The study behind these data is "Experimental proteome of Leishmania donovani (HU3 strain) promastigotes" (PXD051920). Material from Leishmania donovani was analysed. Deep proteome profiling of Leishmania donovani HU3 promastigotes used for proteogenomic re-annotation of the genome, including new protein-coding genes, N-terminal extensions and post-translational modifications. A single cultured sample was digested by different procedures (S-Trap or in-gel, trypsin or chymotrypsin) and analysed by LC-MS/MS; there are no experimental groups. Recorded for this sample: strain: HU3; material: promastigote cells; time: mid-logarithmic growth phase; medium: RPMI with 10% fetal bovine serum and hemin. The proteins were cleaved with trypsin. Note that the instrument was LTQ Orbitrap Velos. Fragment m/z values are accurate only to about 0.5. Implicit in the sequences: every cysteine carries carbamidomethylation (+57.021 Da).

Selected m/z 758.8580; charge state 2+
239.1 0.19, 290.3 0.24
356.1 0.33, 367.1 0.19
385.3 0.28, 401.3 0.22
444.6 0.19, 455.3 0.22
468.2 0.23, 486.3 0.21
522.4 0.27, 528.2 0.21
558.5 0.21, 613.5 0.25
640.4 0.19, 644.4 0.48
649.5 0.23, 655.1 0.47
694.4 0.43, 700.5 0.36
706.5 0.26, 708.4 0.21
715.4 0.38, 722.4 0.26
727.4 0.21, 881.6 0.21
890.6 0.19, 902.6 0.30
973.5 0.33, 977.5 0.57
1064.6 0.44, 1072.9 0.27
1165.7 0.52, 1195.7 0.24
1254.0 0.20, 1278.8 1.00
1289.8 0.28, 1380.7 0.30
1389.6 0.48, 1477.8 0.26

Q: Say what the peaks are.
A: b2 at 239.1, b5-18 at 522.4, y6 at 694.4, y8 at 977.5, y9 at 1064.6, y10 at 1165.7, b11-18 at 1195.7, y11 at 1278.8

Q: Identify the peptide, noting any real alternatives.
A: HTLTSPWSSSEER (99%)

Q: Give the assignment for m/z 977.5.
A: Assignment for m/z 977.5: y8, i.e. the last 8 residues (PWSSSEER), charge 1+.

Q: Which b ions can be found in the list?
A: b2.